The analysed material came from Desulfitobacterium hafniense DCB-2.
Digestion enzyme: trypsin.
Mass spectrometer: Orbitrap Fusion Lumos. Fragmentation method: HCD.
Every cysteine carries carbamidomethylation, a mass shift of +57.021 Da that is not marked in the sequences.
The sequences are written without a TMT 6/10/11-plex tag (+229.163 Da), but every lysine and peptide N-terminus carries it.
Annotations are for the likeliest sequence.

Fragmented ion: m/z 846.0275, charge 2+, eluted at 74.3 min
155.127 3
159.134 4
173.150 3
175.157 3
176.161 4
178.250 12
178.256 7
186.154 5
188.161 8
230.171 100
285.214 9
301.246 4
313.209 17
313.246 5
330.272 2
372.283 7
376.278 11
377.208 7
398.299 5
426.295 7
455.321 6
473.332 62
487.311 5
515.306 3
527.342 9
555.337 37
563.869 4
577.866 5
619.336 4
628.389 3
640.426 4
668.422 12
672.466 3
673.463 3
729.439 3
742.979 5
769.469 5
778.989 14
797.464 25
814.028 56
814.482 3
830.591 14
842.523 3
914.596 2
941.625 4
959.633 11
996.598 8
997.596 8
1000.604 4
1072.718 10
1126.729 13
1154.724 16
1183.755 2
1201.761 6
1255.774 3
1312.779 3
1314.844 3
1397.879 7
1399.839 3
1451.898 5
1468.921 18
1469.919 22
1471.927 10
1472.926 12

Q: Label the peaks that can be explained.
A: {"376.28": "y1", "473.33": "y2", "830.59": "y3", "959.63": "y4", "1072.72": "y5", "1201.76": "y6", "1314.84": "y7", "377.21": "b1", "619.34": "b3", "455.32": "y2-H2O", "941.63": "y4-H2O", "1183.76": "y6-H2O", "426.30": "b2-CH4SO", "555.34": "b3-CH4SO", "668.42": "b4-CH4SO", "797.46": "b5-CH4SO", "1154.72": "b6-CH4SO", "814.03": "precursor-CH4SO++", "230.17": "cleaved tag"}

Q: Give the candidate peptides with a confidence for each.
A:
- M[Oxidation]LEIEKPK 99%

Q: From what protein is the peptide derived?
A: DNA-directed RNA polymerase subunit alpha (rpoA, B8G1Z4), residues 1 to 8.

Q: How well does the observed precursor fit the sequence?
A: The calculated m/z comes out at 846.0227, for an error of +5.7 ppm.

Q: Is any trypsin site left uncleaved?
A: Zero missed sites.

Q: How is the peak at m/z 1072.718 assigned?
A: That's y5 at m/z 1072.718, in other words the last 5 residues (IEKPK), charge 1+.